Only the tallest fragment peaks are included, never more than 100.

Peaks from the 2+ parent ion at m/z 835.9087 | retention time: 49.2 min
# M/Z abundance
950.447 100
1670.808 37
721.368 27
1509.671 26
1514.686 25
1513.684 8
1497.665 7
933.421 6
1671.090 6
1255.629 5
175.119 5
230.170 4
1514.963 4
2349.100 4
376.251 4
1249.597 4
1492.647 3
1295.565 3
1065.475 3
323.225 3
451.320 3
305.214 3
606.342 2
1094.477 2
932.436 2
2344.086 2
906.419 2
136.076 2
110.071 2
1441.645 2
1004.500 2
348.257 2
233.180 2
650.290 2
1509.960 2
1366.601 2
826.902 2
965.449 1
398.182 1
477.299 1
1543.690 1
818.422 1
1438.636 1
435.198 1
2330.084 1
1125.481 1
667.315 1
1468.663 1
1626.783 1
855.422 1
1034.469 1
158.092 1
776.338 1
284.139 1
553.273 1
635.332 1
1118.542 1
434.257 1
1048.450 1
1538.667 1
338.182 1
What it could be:
  (+304.21)-ATEDPWNTNYR (confidence 99%)
Modified residues: a TMTpro tag on the N-terminus
Error: +0.5 ppm
Explained intensity: 62%
Bonds covered: 9 of 10
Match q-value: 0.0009
Source protein: S-formylglutathione hydrolase (Esd, B0BNE5)
Observed mass: 1669.803 Da
Order not fixed by the main ion series: T8-N9
Fragment ions:
- immonium Y, 136.076
- y1-NH3, 158.092
- y1, 175.119
- PW internal, 284.139
- intact tag, 305.214
- y2, 338.182
- a1, 348.257
- b1, 376.251
- PWN internal, 398.182
- y3-NH3, 435.198
- b2, 477.299
- y4, 553.273
- b3, 606.342
- y5-NH3, 650.290
- y5, 667.315
- b4, 721.368
- PWNTNY internal, 776.338
- b5, 818.422
- precursor-H2O 2+, 826.902
- y7-H2O, 932.436
- y7-NH3, 933.421
- y7, 950.447
- b6, 1004.500
- y8-NH3, 1048.450
- y8, 1065.475
- b7, 1118.542
- y10, 1295.565
- precursor, 1670.808

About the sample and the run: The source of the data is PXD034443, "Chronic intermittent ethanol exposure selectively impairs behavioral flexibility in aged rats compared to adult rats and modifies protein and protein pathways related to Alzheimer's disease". The biological source of the sample is Rattus norvegicus. Conditions of this sample: material: hippocampus; time: young adult (8 weeks old at start); tmt mix: ethanol gavage and water gavage rats; fraction: 16. The protease here was trypsin. Instrument for these spectra: Q Exactive HF.